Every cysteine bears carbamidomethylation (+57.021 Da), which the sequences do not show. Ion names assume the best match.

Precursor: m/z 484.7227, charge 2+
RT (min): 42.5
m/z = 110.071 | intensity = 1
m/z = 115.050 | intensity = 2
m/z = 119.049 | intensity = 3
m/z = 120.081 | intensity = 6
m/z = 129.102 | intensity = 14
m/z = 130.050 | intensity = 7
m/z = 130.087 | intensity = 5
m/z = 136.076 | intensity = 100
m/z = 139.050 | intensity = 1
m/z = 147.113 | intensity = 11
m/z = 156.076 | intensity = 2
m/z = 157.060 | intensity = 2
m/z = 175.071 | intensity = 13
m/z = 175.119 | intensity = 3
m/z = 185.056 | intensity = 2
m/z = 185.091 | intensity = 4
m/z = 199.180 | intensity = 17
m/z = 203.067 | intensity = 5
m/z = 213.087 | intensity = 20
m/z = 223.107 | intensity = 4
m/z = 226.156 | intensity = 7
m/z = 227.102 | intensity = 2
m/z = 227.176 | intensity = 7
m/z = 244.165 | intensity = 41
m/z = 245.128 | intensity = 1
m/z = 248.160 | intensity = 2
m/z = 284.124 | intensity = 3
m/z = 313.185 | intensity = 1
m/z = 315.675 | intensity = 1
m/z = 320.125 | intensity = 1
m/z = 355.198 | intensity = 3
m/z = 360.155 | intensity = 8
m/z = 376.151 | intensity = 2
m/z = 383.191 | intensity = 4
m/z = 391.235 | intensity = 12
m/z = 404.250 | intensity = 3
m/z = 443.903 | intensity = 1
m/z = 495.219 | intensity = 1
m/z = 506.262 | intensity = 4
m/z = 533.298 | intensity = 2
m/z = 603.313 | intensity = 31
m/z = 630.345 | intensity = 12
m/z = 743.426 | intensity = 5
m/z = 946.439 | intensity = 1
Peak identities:
y1: 147.113
y2: 244.165
y3: 391.235
y4: 506.262
y5: 603.313
b2: 203.067
y1-18: 129.102
y1-17: 130.087
y2-18: 226.156
b2-18: 185.056
a2: 175.071
int(PD-28): 185.091
int(PD): 213.087
int(FP): 245.128
int(PDF): 360.155
int(YPD): 376.151
imm F: 120.081
imm Y: 136.076
Call: DSYPDFPK [confident]
Modifications: none; Chemical formula: C45H61N9O15; Monoisotopic mass: 967.4287 Da; Mass error: +2.2 ppm; Source protein: DUF2147 domain-containing protein (FUT82_13195, A0A0B7GRJ3); Neutral mass: 967.431 Da

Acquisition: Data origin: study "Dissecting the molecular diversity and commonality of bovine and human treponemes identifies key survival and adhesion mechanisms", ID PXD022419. Sample details: material: cell pellet. Protease: trypsin. MS instrument: Q Exactive.